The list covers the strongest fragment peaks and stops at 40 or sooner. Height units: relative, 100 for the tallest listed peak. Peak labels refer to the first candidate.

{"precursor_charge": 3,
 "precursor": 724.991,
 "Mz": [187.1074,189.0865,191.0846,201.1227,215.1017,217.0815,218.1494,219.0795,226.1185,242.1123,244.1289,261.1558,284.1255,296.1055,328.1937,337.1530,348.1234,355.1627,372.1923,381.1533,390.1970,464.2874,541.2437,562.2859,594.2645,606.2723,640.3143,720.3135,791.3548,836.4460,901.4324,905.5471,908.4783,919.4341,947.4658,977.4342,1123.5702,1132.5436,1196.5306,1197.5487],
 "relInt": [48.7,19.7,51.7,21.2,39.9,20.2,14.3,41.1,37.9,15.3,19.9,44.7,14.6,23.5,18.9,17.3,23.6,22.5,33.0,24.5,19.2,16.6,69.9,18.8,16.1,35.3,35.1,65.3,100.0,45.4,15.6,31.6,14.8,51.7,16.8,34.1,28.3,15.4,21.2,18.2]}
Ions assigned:
y2 261.1558
y3 390.1970
y5 606.2723
y6 720.3135
y7 791.3548
y8 977.4342
b2 219.0795
b3 348.1234
b12 1196.5306
y2-NH3 244.1289
y3-H2O 372.1923
b3-CH4SO 284.1255
b4-CH4SO 355.1627
b12-CH4SO 1132.5436
a2 191.0846
internal-DV-CO 187.1074
internal-SE-CO 189.0865
internal-DV 215.1017
internal-SE 217.0815
internal-HGAD 381.1533
Candidates:
* M[+15.9949]AEALAHGADVNWANSEENK (prob. 90%)
Calculated monoisotopic mass: 2171.9542 Da
Cleavages seen: 8 of 19
Protein match: Arf-GAP with coiled-coil, ANK repeat and PH domain-containing protein 2 (ACAP2, Q15057)
Protein positions: 622-641
Species: Homo sapiens
Residues whose order the peaks leave open: M1-A2, A4-N12, S16-E17, N19-K20

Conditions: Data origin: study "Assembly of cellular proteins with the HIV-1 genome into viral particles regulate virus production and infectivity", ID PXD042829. The sample was prepared from Homo sapiens. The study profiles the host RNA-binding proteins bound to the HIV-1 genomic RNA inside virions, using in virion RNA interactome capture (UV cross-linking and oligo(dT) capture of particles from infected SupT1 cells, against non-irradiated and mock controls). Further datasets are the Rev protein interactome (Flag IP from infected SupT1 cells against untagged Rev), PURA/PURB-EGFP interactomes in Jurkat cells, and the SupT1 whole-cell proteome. Sample details: strain: SupT1; material: Flag immunoprecipitate from cell lysate. Enzyme: trypsin. Source instrument: Q Exactive. Fragment m/z values are singly charged equivalents where a charge could be assigned, and as recorded otherwise.